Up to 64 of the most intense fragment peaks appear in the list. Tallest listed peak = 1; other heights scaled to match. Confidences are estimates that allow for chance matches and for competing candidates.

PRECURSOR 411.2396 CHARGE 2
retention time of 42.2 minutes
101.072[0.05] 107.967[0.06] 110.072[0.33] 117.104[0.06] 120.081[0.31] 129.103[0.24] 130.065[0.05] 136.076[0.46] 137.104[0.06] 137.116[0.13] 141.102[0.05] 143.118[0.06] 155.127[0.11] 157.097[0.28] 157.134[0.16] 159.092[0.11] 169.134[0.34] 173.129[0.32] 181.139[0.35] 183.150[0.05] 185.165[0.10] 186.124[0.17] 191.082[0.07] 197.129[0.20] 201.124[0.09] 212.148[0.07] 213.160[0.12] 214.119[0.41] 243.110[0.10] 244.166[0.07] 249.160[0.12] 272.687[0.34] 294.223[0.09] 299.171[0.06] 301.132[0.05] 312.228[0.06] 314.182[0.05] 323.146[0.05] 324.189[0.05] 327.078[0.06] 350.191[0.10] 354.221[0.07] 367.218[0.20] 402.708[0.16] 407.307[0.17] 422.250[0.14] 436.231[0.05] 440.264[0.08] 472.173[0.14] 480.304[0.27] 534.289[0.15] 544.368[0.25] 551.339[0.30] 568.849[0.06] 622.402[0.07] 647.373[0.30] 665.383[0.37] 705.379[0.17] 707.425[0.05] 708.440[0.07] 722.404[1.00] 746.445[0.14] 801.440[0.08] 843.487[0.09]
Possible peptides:
- VGNALWR(+6), 99%
Bond coverage: 6 of 6 | Protein: Nuclear pore complex protein Nup205 (NUP205, Q92621) | Position in protein: 24-30 | Species: Homo sapiens | Measured neutral mass: 820.465 Da | Order taken from the database: none
Matched peaks: 181.139 is y1, 367.218 is y2, 480.304 is y3, 551.339 is y4, 665.383 is y5, 722.404 is y6, 157.097 is b2, 350.191 is y2-NH3, 705.379 is y6-NH3, 129.103 is a2, 243.110 is int. GNA, 299.171 is int. NAL, 159.092 is imm. W

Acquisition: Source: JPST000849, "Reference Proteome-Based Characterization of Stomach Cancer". In terms of species, the sample is from Homo sapiens. Conditions of this sample: strain: SNU-1; material: cells; health: stomach cancer; fraction: fraction 7. Proteolysis was carried out with trypsin. Spectra from Q Exactive, fragmentation method HCD.